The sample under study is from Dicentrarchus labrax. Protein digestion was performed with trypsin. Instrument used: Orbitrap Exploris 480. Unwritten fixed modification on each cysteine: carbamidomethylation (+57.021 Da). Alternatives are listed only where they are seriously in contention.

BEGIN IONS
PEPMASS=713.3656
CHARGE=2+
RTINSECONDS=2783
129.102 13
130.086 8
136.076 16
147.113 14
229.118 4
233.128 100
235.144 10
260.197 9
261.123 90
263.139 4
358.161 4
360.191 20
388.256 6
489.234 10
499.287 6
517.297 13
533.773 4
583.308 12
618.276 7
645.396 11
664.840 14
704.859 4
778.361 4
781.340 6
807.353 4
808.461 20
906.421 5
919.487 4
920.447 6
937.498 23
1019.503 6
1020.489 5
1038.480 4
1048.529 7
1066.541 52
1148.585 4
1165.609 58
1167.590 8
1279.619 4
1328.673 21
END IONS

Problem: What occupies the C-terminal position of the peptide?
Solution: K = lysine.

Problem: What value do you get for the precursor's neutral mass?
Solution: A neutral mass of 1424.717 Da follows from (m/z − 1.00728) × 2.

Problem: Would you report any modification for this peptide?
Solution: Nope.

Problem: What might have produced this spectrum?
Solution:
1) PYVEEYKEQLK (prob. 99%)

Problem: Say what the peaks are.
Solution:
- y1-H2O, 129.102
- y1-NH3, 130.086
- Imm-Y, 136.076
- y1, 147.113
- internal VE, 229.118
- a2, 233.128
- internal YV-CO, 235.144
- y2, 260.197
- b2, 261.123
- internal YV, 263.139
- internal VEE, 358.161
- b3, 360.191
- y3, 388.256
- b4, 489.234
- y4-H2O, 499.287
- y4, 517.297
- y8 2+, 533.773
- y9 2+, 583.308
- b5, 618.276
- y5, 645.396
- y10 2+, 664.840
- parent-NH3 2+, 704.859
- b6, 781.340
- y6, 808.461
- y7-H2O, 919.487
- y7, 937.498
- b8, 1038.480
- y8-H2O, 1048.529
- y8, 1066.541
- y9-NH3, 1148.585
- y9, 1165.609
- b10, 1279.619
- y10, 1328.673

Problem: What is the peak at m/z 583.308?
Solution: For m/z 583.308, the assignment is y9 2+: the last 9 residues (VEEYKEQLK), charge 2+.